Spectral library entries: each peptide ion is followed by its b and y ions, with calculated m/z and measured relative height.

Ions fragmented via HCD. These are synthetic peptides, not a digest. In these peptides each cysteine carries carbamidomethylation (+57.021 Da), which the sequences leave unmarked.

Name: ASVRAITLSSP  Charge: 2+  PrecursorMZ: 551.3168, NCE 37
(116.07 : 1.00) = y1
(159.08 : 0.02) = b2
(203.10 : 0.38) = y2
(414.25 : 0.07) = b4
(485.28 : 0.06) = b5
(598.37 : 0.13) = b6
(699.41 : 0.25) = b7
(812.50 : 0.19) = b8
(899.53 : 0.18) = b9
(986.56 : 0.11) = b10

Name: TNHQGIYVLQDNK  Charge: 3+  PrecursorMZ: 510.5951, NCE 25
(147.11 : 0.02) = y1
(216.10 : 0.01) = b2
(252.62 : 0.01) = y4²⁺
(261.16 : 0.12) = y2
(269.62 : 0.02) = b5²⁺
(309.17 : 0.14) = y5²⁺
(326.16 : 0.06) = b6²⁺
(353.16 : 0.02) = b3
(358.70 : 0.07) = y6²⁺
(376.18 : 0.13) = y3
(407.70 : 0.11) = b7²⁺
(440.23 : 0.10) = y7²⁺
(457.23 : 0.11) = b8²⁺
(481.22 : 0.04) = b4
(504.24 : 0.43) = y4
(513.77 : 0.02) = b9²⁺
(538.24 : 0.15) = b5
(577.80 : 0.01) = b10²⁺
(617.33 : 1.00) = y5
(651.32 : 0.39) = b6
(657.84 : 0.01) = y11²⁺
(714.87 : 0.01) = y12²⁺
(716.39 : 0.42) = y6
(814.38 : 0.43) = b7
(879.46 : 0.29) = y7
(913.45 : 0.22) = b8
(992.54 : 0.01) = y8
(1026.54 : 0.02) = b9

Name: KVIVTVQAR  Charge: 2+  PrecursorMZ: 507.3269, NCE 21
(175.12 : 0.01) = y1
(228.17 : 0.24) = b2
(246.16 : 0.01) = y2
(341.25 : 0.14) = b3
(374.21 : 0.05) = y3
(440.32 : 0.15) = b4
(443.28 : 0.03) = y8²⁺
(473.28 : 0.09) = y4
(541.37 : 0.04) = b5
(574.33 : 0.33) = y5
(640.44 : 0.02) = b6
(673.40 : 0.39) = y6
(786.48 : 1.00) = y7
(839.53 : 0.01) = b8
(885.55 : 0.55) = y8